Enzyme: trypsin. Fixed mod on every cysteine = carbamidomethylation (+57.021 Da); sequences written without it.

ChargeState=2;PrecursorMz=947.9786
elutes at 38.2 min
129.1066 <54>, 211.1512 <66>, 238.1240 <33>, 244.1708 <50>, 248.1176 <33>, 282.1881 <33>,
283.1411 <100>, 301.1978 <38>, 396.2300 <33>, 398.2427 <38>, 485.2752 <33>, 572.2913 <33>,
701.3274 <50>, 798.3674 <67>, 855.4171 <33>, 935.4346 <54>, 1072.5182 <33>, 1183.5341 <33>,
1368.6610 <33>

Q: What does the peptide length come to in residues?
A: Number of residues: 18.

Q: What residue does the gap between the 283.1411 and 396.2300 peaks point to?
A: For a gap of 113.0889, the match is leucine or isoleucine (L/I), with residue mass 113.0841.

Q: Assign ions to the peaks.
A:
244.17  y2
283.14  b3
301.20  y3
396.23  b4
398.24  y4
485.28  y5
572.29  y6
701.33  y7
798.37  y8
935.43  y9
1072.52  y10
1183.53  y11-NH3
1368.66  y13-H2O

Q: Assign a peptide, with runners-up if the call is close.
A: NAPIISVQHHPESSPGPK (0.99)

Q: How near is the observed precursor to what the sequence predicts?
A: The theoretical value, m/z 947.9921, yields a relative error of -14.3 ppm.

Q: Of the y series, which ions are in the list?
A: y2, y3, y4, y5, y6, y7, y8, y9 and y10.

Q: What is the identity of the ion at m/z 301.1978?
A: The ion observed at m/z 301.1978 is y3. It represents the last 3 residues (GPK), charge 1+.

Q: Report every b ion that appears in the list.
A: b3 and b4.